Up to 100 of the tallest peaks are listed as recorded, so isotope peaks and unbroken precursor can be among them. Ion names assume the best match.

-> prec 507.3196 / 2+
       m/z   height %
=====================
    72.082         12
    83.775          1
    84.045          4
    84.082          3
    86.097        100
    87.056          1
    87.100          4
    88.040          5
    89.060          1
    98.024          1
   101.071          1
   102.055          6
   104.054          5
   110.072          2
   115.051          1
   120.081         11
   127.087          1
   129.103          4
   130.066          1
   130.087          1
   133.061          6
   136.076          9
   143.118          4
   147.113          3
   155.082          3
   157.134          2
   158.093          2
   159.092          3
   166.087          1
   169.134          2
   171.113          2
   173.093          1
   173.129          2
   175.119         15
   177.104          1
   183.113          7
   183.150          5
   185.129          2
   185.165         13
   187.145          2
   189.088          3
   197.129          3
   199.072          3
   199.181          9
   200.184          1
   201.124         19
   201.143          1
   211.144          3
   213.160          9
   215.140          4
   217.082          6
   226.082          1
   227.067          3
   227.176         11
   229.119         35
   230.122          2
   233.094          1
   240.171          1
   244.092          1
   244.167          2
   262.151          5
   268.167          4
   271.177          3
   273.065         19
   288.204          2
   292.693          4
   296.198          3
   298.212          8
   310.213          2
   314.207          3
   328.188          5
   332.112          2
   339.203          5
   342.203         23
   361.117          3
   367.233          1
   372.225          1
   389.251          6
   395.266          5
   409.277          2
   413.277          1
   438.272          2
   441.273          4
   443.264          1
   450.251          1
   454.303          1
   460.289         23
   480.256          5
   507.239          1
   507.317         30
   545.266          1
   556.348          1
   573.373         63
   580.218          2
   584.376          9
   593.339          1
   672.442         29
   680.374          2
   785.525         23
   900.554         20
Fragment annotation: imm L/I at 86.10; y(5) at 573.37; b(2) at 229.12; y(6) at 672.44; y(4) at 460.29; y(7) at 785.53; b(3) at 342.20; y(8) at 900.55; a(2) at 201.12; y(1) at 175.12; int. LV-CO at 185.17; imm V at 72.08; int. LV at 213.16; y(3) at 389.25; imm D at 88.04; int. DLV at 328.19; imm L/I iso1 at 87.10; int. TI at 215.14; b(4) at 441.27; int. AT-H2O at 155.08; int. TI-H2O at 197.13; y(2)-NH3 at 271.18; a(3) at 314.21; b(2) iso1 at 230.12; int. LA-CO at 157.13; y(2) at 288.20; y(1)-NH3 at 158.09; int. TI-CO at 187.15; int. LA at 185.13; y(3)-NH3 at 372.23; y(5)-NH3 at 556.35; a(4) at 413.28; int. AT at 173.09; y(4)-NH3 at 443.26
Likeliest peptide: IDLVLATIR
Assignment confidence: near certain
Runners-up: none
Elemental formula: C46H84N12O13
Precursor error: -3.4 ppm
Cleavages seen: 8 of 8
Order not fixed by the main ion series: none

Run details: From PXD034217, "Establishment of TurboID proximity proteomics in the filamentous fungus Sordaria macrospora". Sampled organism(s): Sordaria macrospora. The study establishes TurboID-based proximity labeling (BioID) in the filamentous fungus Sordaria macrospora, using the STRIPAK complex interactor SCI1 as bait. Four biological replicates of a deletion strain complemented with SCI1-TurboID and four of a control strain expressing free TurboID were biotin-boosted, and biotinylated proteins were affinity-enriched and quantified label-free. Experimental condition: material: mycelium; medium: Sordaria Westergaard's medium with 50 nM biotin and 40 mg/L arginine; time: 4 days growth; treatment: biotin boost 10 µM, 30 min; extract: biotin affinity purification (Strep-Tactin). The sample was digested using trypsin. What were the spectra measured on? Q Exactive HF. Charge deconvolution was applied to those fragments whose charge was readable.